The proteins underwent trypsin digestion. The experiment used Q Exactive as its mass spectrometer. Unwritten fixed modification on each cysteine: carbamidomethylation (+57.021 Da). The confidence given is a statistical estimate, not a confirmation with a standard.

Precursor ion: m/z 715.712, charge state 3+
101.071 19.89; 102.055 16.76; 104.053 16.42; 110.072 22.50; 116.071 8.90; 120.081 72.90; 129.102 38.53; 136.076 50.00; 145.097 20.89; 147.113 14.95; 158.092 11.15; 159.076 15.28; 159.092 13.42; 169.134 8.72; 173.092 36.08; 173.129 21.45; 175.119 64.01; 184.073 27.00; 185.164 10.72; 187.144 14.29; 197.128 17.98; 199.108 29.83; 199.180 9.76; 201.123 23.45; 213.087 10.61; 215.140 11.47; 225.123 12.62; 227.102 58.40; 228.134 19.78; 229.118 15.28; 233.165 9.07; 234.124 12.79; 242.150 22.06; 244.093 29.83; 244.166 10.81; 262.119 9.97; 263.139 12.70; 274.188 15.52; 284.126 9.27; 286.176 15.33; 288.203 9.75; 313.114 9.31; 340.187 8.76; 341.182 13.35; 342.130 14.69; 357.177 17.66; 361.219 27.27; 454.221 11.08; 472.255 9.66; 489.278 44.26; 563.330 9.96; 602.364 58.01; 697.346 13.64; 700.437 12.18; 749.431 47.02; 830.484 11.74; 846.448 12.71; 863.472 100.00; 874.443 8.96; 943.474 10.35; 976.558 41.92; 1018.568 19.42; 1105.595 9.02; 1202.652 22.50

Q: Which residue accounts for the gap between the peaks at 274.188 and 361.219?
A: That is a gap of 87.031, so it matches serine (S) (residue mass 87.032).

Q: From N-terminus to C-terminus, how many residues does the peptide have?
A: The peptide has 19 residues.

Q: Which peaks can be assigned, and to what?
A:
175.119  y1 +R
274.188  y2 +V
361.219  y3 +S
489.278  y4 +Q
602.364  y5 +L
749.431  y6 +F
863.472  y7 +N
976.558  y8 +I
1105.595  y9 +E
1202.652  y10 +P
173.092  b2 +TA
286.176  b3 +I
943.474  b9
158.092  y1-17
472.255  y4-17
846.448  y7-17
697.346  b7-18
145.097  a2
199.108  int PE-28
201.123  int LD-28
213.087  int DP
227.102  int PE
228.134  int IN
229.118  int LD
234.124  int NF-28
242.150  int IQ
244.093  int QD
262.119  int NF
340.187  int PEI
342.130  int DPE
357.177  int IQD
101.071  immonium Q
102.055  immonium E
120.081  immonium F

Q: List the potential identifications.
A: TAIQDSVLDPEINFLQSVR [99%]

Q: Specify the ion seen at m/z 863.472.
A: It is y7 at m/z 863.472: the last 7 residues (NFLQSVR), charge 1+.